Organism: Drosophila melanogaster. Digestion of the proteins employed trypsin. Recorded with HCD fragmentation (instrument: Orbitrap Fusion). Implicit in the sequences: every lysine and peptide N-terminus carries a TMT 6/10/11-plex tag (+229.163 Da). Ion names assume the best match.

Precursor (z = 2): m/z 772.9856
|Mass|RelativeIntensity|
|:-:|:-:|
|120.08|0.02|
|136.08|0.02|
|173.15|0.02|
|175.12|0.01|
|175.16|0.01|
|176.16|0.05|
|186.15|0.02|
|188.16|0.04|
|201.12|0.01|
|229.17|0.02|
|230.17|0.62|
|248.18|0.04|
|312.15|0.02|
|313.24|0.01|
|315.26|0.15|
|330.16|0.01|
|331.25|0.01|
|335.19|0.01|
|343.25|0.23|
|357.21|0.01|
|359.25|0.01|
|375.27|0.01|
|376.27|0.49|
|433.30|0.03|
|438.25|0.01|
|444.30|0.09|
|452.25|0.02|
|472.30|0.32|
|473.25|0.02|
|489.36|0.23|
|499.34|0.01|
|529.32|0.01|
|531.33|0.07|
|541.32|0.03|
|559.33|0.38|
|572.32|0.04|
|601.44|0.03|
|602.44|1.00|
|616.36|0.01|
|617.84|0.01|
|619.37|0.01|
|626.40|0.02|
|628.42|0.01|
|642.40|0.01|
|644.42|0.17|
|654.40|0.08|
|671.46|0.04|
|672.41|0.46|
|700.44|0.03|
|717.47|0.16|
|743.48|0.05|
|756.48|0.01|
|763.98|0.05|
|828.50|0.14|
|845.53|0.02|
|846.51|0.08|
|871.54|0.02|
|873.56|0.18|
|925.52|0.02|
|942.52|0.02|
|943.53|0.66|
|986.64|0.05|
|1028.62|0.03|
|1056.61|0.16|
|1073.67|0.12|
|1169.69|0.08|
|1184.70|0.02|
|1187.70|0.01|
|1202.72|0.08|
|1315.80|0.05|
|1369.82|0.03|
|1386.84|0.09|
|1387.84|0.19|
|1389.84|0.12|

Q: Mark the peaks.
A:
m/z 376.27: y1
m/z 489.36: y2
m/z 602.44: y3
m/z 717.47: y4
m/z 873.56: y6
m/z 986.64: y7
m/z 1073.67: y8
m/z 1202.72: y9
m/z 343.25: b1
m/z 472.30: b2
m/z 559.33: b3
m/z 672.41: b4
m/z 828.50: b6
m/z 943.53: b7
m/z 1056.61: b8
m/z 1169.69: b9
m/z 359.25: y1-NH3
m/z 700.44: y4-NH3
m/z 756.48: y5-H2O
m/z 1184.70: y9-H2O
m/z 541.32: b3-H2O
m/z 654.40: b4-H2O
m/z 925.52: b7-H2O
m/z 315.26: a1
m/z 444.30: a2
m/z 531.33: a3
m/z 644.42: a4
m/z 1028.62: a8
m/z 763.98: precursor-H2O²⁺
m/z 201.12: int(SL)
m/z 312.15: int(ESL-H2O)
m/z 330.16: int(ESL)
m/z 357.21: int(SLVG)
m/z 230.17: tag ion

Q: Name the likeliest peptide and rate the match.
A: {"LESLVGDLIK": "99%"}

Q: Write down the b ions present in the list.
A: b1, b2, b3, b4, b6, b7, b8 and b9.